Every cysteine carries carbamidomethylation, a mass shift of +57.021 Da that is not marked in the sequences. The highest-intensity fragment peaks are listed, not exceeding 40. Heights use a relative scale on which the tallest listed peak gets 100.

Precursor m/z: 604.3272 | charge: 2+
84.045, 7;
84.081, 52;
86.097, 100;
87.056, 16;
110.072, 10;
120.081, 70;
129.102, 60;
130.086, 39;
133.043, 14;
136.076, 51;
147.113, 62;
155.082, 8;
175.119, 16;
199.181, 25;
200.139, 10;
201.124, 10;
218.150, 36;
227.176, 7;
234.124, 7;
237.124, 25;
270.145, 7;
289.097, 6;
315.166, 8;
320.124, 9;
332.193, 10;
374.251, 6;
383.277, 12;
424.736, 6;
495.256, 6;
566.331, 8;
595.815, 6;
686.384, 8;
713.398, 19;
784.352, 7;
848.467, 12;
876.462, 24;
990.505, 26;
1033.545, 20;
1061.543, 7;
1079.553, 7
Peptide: GLKKM(+31.99)QASNAK (prob. 40%); else LSFRTQQEAK (prob. 5%)
More than one sequence is compatible with the scan.
Fragment assignments for the first candidate: 84.045 [Q-NH3 immonium]; 84.081 [K-NH3 immonium]; 86.097 [L/I immonium]; 87.056 [N immonium]; 129.102 [y1-H2O]; 130.086 [y1-NH3]; 147.113 [y1]; 200.139 [y2-H2O]; 201.124 [y2-NH3]; 218.150 [y2]; 237.124 [y5-NH3(2+)]; 315.166 [y3-NH3]; 332.193 [y3]; 595.815 [p-NH3(2+)]; 848.467 [a8]; 876.462 [b8]; 990.505 [b9]; 1033.545 [a10]; 1061.543 [b10]

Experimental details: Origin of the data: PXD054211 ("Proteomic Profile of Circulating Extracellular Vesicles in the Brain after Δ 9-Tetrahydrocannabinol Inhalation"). The sample under study is from Rattus norvegicus. Sample conditions: strain: Wistar; material: cerebrospinal fluid extracellular vesicles; extract: size-exclusion EV isolation, RIPA lysis, tryptic digest. The digestion used trypsin. The experiment used Q Exactive HF-X as its mass spectrometer.